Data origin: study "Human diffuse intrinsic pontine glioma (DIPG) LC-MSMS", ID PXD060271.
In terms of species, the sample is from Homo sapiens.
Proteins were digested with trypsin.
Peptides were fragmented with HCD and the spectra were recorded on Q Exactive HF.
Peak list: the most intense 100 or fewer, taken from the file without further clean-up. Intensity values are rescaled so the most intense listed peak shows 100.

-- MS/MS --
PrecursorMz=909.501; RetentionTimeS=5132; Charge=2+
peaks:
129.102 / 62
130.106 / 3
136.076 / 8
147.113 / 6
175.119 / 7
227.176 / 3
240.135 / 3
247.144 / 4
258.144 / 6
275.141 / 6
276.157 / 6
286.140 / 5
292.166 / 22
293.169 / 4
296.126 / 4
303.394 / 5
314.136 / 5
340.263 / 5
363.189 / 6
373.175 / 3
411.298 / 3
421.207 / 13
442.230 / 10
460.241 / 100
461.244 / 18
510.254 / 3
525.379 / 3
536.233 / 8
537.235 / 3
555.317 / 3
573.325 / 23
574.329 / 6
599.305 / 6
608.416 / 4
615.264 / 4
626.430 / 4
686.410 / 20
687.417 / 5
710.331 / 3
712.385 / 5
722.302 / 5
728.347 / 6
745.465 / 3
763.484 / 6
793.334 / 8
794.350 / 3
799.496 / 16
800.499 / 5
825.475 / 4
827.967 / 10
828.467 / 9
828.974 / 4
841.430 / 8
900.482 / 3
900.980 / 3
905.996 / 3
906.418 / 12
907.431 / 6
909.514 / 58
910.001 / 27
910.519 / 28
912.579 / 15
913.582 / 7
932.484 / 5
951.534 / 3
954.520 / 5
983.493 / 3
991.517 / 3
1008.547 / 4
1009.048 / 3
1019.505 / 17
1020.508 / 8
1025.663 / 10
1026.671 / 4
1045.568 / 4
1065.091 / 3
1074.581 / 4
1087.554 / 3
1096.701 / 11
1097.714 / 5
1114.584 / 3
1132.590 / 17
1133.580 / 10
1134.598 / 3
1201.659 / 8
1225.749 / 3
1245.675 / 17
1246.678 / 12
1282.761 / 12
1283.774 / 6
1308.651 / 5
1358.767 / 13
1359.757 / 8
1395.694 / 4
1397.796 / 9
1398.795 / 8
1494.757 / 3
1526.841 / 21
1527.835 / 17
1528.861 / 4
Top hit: YKEDGEALLILLPSEK
Est. probability: 0.99
Modified residues: none; Molecular formula: C83H136N18O27; Monoisotopic mass: 1816.9822 Da; Intensity explained: 69%; Bonds covered: 15 of 15; Protein: Probable ATP-dependent RNA helicase DDX10 (DDX10, Q13206); Order not fixed by the main ion series: none
Matched peaks: 129.102: y1-H2O; 130.106: y1-H2O isotope; 136.076: imm(Y); 147.113: y1; 227.176: LL internal; 258.144: y2-H2O; 275.141: b2-NH3; 276.157: y2; 292.166: b2; 293.169: b2 isotope; 296.126: PSE-H2O internal; 314.136: PSE internal; 340.263: LLI internal; 363.189: y3; 373.175: KED internal; 411.298: ALLI internal; 421.207: b3; 442.230: y4-H2O; 460.241: y4; 461.244: y4 isotope; 510.254: b9(2+); 536.233: b4; 537.235: b4 isotope; 555.317: y5-H2O; 573.325: y5; 574.329: y5 isotope; 686.410: y6; 687.417: y6 isotope; 722.302: b6; 793.334: b7; 799.496: y7; 800.499: y7 isotope; 827.967: y15(2+); 828.467: y15(2+) isotope; 828.974: y15(2+) 2nd isotope; 906.418: b8; 912.579: y8; 913.582: y8 isotope; 991.517: a9; 1019.505: b9; 1020.508: b9 isotope; 1025.663: y9; 1026.671: y9 isotope; 1096.701: y10; 1097.714: y10 isotope; 1114.584: b10-H2O; 1132.590: b10; 1225.749: y11; 1245.675: b11; 1246.678: b11 isotope; 1282.761: y12; 1283.774: y12 isotope; 1358.767: b12; 1397.796: y13; 1398.795: y13 isotope; 1526.841: y14; 1527.835: y14 isotope